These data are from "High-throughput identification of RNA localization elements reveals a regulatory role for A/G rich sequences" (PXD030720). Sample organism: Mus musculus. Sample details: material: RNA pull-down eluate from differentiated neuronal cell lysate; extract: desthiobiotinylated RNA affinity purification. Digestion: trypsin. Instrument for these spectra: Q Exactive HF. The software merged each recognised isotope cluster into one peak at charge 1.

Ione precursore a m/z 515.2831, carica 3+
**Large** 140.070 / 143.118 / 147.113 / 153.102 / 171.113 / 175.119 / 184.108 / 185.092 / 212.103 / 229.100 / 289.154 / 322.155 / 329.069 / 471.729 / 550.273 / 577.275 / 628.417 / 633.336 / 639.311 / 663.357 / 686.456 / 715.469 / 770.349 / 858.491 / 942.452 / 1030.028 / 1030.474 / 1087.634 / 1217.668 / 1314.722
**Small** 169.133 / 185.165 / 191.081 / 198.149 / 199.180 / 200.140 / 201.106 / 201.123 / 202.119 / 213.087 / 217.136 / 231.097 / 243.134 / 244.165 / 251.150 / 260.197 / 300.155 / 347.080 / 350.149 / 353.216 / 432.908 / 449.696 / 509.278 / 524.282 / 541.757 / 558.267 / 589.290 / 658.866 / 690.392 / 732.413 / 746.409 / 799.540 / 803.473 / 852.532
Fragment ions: 147.113 y1; 260.197 y2; 715.469 y7; 852.532 y8; 1217.668 y11; 1314.722 y12; 212.103 b2-H2O; 213.087 b2-NH3; 449.696 b8-H2O²⁺; 541.757 b10-H2O²⁺; 577.275 b11-H2O²⁺; 202.119 a2; 509.278 precursor-H2O³⁺
Top candidate: QTPMYAHSIAALLK
ID confidence: fairly high, 90%
Modified residues: none; Molecular formula: C70H114N18O19S; Calculated mass: 1542.8228 Da; Cleavages seen: 6 of 13; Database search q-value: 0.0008; Taxon: Mus musculus; Order not fixed by the main ion series: Q1-T2, M4-A6, S8-L12